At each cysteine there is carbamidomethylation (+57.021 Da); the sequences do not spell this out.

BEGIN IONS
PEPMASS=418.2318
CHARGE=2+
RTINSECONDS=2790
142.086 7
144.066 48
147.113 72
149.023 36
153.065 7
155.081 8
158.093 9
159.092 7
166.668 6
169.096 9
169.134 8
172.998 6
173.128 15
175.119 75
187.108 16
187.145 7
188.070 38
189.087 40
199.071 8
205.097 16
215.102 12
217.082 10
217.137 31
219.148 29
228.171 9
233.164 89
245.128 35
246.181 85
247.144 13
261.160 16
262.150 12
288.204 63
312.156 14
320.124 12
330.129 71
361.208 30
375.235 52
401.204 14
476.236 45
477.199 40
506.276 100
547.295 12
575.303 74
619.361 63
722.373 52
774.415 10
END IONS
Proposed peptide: IFVDDVK
Certainty: 99%
Calculated monoisotopic mass: 834.4487 Da | Error: +0.4 ppm | Backbone bonds with an ion: 6 of 6 | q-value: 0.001 | Termini: one end was not made by the enzyme | Stretches of unproven order: none
Fragment annotation:
  147.113 y1
  228.171 y2-18
  233.164 a2
  246.181 y2
  261.160 b2
  330.129 internal-VDD
  361.208 y3
  476.236 y4
  477.199 internal-FVDD
  575.303 y5
  722.373 y6

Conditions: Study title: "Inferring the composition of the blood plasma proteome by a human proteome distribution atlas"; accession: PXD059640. The origin of the sample is Homo sapiens. The protein sample was treated with trypsin for digestion. Acquisition: HCD on Q Exactive.